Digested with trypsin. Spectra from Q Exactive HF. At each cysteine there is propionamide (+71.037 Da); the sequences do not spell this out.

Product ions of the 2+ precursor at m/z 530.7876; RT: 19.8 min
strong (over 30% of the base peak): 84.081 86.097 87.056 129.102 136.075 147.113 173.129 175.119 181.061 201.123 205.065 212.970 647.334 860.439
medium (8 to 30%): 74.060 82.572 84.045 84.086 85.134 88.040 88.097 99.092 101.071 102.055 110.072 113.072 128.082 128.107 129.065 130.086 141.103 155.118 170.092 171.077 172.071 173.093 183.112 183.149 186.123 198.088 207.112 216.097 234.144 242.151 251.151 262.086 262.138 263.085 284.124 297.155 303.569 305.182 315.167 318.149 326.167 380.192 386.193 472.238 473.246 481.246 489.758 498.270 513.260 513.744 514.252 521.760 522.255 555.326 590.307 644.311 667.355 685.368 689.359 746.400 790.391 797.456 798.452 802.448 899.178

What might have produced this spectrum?
VTNVGSQIDK
Confidence: 0.99

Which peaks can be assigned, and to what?
| m/z | ion |
|---|---|
| 74.060 | imm. T |
| 84.045 | imm. Q-17 |
| 84.081 | imm. K-17 |
| 86.097 | imm. L/I |
| 87.056 | imm. N |
| 88.040 | imm. D |
| 101.071 | imm. Q |
| 129.102 | y1-18 |
| 130.086 | y1-17 |
| 147.113 | y1 |
| 173.129 | a2 |
| 183.112 | b2-18 |
| 201.123 | b2 |
| 262.138 | y2 |
| 297.155 | b3-18 |
| 315.167 | b3 |
| 472.238 | y9-18^2 |
| 481.246 | y9^2 |
| 590.307 | y5 |
| 647.334 | y6 |
| 746.400 | y7 |
| 860.439 | y8 |

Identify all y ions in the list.
y1, y2, y5, y6, y7, y8 and y9.

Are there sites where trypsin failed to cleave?
None.

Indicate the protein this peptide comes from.
SCY1-like protein 2 (SCYL2, A0AAA9RWX2), residues 622 to 631.

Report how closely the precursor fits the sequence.
The theoretical m/z is 530.7853, which gives an error of +4.3 ppm.